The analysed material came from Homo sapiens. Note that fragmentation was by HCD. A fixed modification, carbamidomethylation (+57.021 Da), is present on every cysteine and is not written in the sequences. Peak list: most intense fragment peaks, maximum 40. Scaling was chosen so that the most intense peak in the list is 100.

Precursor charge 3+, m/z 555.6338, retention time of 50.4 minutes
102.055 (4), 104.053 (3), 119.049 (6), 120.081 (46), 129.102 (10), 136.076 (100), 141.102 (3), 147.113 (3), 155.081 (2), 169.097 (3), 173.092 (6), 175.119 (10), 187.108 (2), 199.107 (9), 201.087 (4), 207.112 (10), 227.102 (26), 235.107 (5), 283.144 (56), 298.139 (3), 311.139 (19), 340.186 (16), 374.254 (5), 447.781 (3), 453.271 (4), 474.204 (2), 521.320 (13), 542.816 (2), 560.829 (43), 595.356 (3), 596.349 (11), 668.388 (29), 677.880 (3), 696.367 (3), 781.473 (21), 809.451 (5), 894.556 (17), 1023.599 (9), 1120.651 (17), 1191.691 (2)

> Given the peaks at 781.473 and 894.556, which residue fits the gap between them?
Difference 113.083, in line with leucine or isoleucine (L/I) (residue mass 113.084).

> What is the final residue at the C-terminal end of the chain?
R, that is, arginine.

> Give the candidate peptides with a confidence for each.
YFYAPELLFFAKR
Est. probability: 99%

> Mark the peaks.
136.076: imm(Y); 283.144: a2; 120.081: imm(F); 560.829: y9++; 668.388: y5; 227.102: int PE; 781.473: y6; 311.139: b2; 1120.651: y9; 894.556: y7; 340.186: int PEL; 521.320: y4; 596.349: y10++; 175.119: y1; 207.112: int YA-CO; 199.107: int PE-CO; 1023.599: y8; 235.107: int YA; 374.254: y3; 453.271: int PELL; 102.055: imm(E); 298.139: int APE; 447.781: y7++; 169.097: int AP; 677.880: y11++; 141.102: int AP-CO; 474.204: b3; 1191.691: y10

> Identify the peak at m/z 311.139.
m/z 311.139, ion b2, the first 2 residues (YF), charge 1+.

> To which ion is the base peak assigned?
The signal at m/z 136.076 corresponds to imm(Y), namely the immonium ion of tyrosine.

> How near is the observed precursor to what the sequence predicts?
Against the calculated m/z of 555.6327, the error is +2.0 ppm.

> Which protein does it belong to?
Albumin (ALB, P02768), residues 172 to 184.